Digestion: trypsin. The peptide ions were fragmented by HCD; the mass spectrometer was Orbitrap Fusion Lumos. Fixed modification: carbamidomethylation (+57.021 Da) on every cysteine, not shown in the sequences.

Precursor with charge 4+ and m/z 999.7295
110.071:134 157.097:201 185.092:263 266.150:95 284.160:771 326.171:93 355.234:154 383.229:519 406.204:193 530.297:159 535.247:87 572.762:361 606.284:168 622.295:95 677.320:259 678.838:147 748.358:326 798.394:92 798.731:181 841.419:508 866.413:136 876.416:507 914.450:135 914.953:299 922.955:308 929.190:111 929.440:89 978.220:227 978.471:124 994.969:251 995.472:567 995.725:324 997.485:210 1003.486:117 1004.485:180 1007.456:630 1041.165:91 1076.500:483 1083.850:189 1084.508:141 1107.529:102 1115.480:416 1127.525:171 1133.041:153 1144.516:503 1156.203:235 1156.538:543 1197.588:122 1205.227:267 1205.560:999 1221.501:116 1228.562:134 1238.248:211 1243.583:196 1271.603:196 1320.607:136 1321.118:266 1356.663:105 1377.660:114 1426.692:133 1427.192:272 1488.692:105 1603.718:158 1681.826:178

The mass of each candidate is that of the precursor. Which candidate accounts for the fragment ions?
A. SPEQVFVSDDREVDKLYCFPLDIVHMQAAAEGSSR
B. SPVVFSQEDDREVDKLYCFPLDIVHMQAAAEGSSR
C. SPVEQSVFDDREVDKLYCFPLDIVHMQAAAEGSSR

It is B, SPVVFSQEDDREVDKLYCFPLDIVHMQAAAEGSSR. Number of matched b and y ions: 30 for A, 35 for B and 32 for C.

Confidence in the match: very strong, 99%
Ions assigned:
110.071 imm H
157.097 a2+
185.092 b2+
266.150 b3-H2O+
284.160 b3+
326.171 internal-PLD
355.234 a4+
383.229 b4+
406.204 y4+
530.297 b5+
535.247 y5+
572.762 y11++
606.284 y6+
622.295 y12++
677.320 y7+
678.838 y13++
748.358 y8+
798.394 y21+++
798.731 y21+++ isotope
841.419 y16++
866.413 b15++
876.416 y9+
914.953 y17++
922.955 b16++
994.969 y18++
995.472 prec-NH3++++
995.725 prec-NH3++++ isotope
1004.485 b17++
1007.456 y10+
1076.500 y19++
1084.508 b18++
1133.041 y20++
1144.516 y11+
1156.203 y30+++
1156.538 y30+++ isotope
1205.227 y31+++
1205.560 y31+++ isotope
1238.248 y32+++
1243.583 y12+
1320.607 b22++
1321.118 b22++ isotope
1356.663 y13+
1426.692 b24++
1427.192 b24++ isotope
1488.692 b13+
1603.718 b14+
1681.826 y16+